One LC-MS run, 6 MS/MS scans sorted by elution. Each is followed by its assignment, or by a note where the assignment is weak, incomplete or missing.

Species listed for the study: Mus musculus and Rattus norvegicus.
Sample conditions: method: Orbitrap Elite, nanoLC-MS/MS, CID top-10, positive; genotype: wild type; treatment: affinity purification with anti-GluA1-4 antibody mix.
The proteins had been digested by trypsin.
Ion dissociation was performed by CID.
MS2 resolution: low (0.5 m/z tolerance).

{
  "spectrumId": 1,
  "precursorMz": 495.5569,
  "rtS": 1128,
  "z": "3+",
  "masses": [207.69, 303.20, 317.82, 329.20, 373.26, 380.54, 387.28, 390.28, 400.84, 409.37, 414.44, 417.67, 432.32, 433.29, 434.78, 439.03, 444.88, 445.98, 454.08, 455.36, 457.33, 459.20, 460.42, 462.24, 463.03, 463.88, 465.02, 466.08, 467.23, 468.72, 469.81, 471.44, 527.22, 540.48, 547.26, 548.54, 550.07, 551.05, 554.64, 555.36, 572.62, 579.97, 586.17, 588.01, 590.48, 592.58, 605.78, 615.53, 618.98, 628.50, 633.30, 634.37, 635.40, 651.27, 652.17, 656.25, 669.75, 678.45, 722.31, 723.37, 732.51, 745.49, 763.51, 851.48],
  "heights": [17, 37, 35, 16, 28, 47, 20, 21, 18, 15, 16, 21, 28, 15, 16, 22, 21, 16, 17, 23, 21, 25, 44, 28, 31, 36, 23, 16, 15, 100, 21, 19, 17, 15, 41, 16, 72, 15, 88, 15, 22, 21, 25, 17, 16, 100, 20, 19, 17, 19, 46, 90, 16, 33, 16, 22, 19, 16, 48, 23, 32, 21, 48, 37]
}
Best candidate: S[Formyl]RDYTAESDEKR (prob. 45%) or [Formyl]-SRDYTAESDEKR (prob. 40%)
The peaks do not settle the modification site.
Observed mass: 1483.649 Da
Matched peaks (top candidate):
mz,ion
303.20,y2
317.82,y5++
387.28,b3
432.32,y3
468.72,y8++
527.22,b9++
547.26,y4
550.07,y9++ or b4
633.30,b5-H2O
634.37,y5
635.40,y5 M+1
651.27,b5
652.17,b5 M+1
722.31,b6
723.37,b6 M+1
763.51,y6
851.48,b7

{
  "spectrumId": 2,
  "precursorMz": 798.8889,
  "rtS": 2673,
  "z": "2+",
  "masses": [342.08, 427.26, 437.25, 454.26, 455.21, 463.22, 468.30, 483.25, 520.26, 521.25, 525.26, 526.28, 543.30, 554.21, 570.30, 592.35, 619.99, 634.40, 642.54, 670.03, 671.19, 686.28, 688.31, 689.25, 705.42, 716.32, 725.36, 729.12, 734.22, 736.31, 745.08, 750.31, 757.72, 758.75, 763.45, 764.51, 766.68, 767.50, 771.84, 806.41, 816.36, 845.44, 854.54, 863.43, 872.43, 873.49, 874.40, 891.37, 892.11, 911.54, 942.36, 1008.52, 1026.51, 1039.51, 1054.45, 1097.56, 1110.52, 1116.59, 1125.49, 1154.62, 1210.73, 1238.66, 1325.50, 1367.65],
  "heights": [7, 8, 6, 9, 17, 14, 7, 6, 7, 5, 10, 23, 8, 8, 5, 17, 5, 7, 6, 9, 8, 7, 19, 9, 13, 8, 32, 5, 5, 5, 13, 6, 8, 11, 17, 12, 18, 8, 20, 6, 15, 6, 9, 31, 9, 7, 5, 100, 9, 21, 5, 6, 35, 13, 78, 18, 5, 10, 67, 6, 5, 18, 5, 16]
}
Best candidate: QTEIAYGT[Formyl]LEAGSTK (prob. 85%)
Intensity explained: 52%; Observed mass: 1595.763 Da
Matched peaks:
mz,ion
342.08,b3-NH3
454.26,b4-H2O
455.21,b4-NH3
463.22,y5
525.26,b5-H2O
526.28,b5-NH3
543.30,b5
554.21,y11-H2O++
592.35,y6
619.99,y12++
688.31,b6-H2O or y7-NH3
705.42,y7
763.45,b7
816.36,y8-H2O
891.37,y9
1054.45,y10
1116.59,b10-H2O
1125.49,y11
1238.66,y12
1367.65,y13

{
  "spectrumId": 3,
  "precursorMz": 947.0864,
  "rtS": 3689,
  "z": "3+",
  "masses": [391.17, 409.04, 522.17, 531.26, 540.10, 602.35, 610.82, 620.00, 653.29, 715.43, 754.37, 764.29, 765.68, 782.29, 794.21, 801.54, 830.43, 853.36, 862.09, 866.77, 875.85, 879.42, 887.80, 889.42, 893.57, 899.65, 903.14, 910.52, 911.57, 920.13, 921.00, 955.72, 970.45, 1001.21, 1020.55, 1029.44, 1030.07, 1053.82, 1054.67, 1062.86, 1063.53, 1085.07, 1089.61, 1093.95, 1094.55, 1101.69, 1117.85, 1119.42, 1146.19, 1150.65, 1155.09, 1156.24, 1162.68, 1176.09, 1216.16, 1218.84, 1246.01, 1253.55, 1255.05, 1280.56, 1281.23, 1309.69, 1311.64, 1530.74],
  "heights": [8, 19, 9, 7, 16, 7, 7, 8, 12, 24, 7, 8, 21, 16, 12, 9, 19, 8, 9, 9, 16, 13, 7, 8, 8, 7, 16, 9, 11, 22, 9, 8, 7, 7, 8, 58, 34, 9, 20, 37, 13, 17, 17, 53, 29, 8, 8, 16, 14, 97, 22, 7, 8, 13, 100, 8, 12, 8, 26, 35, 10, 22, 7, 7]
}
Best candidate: [Formyl]-NHEMLEGNERYEGYC[Carbamidomethyl]VDLAAEIAK (prob. 90%)
Intensity explained: 74%; Observed mass: 2838.237 Da
Matched peaks:
mz,ion
391.17,b3-H2O
409.04,b3
522.17,b4-H2O
531.26,y5
540.10,b4
602.35,y6
620.00,b10++
653.29,b5
715.43,y7
754.37,a6
764.29,b6-H2O
765.68,b12++
782.29,b6
794.21,b13++ or b20+++
801.54,y14++
830.43,y8
866.77,b14-H2O++
875.85,b14++
879.42,y15++
911.57,y9-H2O
955.72,b15++
1001.21,y17++
1020.55,y18-H2O++
1029.44,y18++
1053.82,b17-H2O++
1062.86,b17++
1085.07,y19-H2O++
1089.61,y10
1093.95,y19++
1119.42,b18++
1146.19,b19-H2O++
1150.65,y20++
1155.09,b19++
1216.16,y21++
1246.01,b21-H2O++
1255.05,b21++
1280.56,y22++
1309.69,y12
1311.64,b22++
1530.74,b12

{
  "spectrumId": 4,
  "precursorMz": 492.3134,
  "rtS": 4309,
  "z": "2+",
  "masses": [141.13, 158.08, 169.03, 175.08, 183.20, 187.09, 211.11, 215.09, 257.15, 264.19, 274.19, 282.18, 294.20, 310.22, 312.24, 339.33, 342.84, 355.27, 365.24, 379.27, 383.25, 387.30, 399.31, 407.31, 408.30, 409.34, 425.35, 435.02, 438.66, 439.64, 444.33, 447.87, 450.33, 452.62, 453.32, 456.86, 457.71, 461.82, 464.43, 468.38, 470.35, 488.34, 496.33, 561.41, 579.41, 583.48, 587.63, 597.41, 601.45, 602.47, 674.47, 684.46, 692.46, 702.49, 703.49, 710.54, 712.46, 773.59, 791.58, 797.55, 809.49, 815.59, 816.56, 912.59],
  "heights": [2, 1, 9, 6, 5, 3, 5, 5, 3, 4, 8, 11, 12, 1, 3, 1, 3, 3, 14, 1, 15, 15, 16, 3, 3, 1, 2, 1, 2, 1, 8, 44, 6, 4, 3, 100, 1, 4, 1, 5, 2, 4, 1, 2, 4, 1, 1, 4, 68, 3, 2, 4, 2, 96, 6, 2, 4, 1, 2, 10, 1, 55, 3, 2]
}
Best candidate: APLTITLVR (prob. 99%)
Intensity explained: 84%; Observed mass: 982.612 Da
Matched peaks:
mz,ion
141.13,a2
169.03,b2
175.08,y1
257.15,y2-NH3
264.19,b3-H2O
274.19,y2
282.18,b3
355.27,a4
365.24,b4-H2O
383.25,b4
387.30,y3
399.31,y7-H2O++
408.30,y7++
447.87,y8-H2O++
456.86,y8++
468.38,a5
488.34,y4
496.33,b5
579.41,b6-H2O
597.41,b6
601.45,y5
602.47,y5 M+1
684.46,y6-H2O
692.46,b7-H2O
702.49,y6
703.49,y6 M+1
710.54,b7
797.55,y7-H2O
809.49,b8
815.59,y7
816.56,y7 M+1
912.59,y8

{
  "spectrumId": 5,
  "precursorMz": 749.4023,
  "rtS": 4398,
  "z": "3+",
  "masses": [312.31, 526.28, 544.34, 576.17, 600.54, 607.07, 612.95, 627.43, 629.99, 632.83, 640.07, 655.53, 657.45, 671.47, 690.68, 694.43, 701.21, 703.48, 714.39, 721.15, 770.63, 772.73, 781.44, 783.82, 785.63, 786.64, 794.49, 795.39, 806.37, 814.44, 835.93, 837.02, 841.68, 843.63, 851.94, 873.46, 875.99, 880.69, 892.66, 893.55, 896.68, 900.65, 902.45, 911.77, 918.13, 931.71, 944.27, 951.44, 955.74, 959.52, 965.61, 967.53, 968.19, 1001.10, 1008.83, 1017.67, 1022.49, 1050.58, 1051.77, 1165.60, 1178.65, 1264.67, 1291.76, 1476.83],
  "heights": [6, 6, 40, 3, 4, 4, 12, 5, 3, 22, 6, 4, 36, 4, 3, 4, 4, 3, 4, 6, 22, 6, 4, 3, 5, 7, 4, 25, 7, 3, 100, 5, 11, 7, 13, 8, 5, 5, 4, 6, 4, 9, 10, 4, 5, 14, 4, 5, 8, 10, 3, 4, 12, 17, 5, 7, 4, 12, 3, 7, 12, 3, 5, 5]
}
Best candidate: LVVVDC[Trioxidation]ESERLNAILGQIVK (prob. 80%)
Observed mass: 2245.185 Da
Matched peaks:
mz,ion
312.31,b3
544.34,y5
612.95,y11++ or y16+++
657.45,y6
694.43,b12-H2O++
703.48,b12++
721.15,y13++
770.63,y7
785.63,y14++
795.39,b14++
806.37,b7
841.68,y8
851.94,b15++
880.69,b16++
893.55,b8
955.74,y9
968.19,y17++
1001.10,b18++
1017.67,y18++
1022.49,b9
1050.58,b19++
1178.65,b10
1291.76,b11
1476.83,b13

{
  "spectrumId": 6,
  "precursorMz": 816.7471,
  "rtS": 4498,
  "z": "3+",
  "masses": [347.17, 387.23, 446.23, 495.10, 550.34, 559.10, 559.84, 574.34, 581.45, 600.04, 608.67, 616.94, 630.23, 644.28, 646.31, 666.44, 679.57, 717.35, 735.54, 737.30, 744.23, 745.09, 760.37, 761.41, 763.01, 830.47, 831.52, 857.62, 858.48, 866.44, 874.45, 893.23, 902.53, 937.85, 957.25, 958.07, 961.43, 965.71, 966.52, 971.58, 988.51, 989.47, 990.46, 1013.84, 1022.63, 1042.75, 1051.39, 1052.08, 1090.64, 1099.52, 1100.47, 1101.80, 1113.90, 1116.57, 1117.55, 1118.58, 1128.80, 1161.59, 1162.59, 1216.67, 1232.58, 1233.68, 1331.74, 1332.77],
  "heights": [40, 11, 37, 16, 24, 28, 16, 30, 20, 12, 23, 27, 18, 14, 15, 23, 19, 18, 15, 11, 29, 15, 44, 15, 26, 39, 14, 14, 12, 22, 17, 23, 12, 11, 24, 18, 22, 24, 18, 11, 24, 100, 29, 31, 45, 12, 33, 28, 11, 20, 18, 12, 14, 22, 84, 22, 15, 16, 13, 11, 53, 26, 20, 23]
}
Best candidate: GFSILQAIMEAAVQN[Deamidated]NWQVTAR (prob. 75%) or GFSILQAIMEAAVQNN[Deamidated]WQVTAR (prob. 20%)
The peaks do not settle the modification site.
Source protein: Glutamate receptor 3 (Gria3, Q9Z2W9); Observed mass: 2447.219 Da
Matched peaks (top candidate):
mz,ion
347.17,y3
446.23,y4
574.34,y5
581.45,b11++
616.94,b12++
644.28,y11++
646.31,b6
666.44,b13++
717.35,b7
744.23,y13++
760.37,y6
761.41,y6 M+1
830.47,b8
831.52,b8 M+1
866.44,y15++
874.45,y7
937.85,b17++
961.43,b9
989.47,y8
990.46,y8 M+1
1022.63,y18++
1051.39,b19++
1090.64,b10
1099.52,y9-H2O
1117.55,y9
1118.58,y9 M+1
1161.59,b11
1162.59,b11 M+1
1216.67,y10
1232.58,b12
1233.68,b12 M+1
1331.74,b13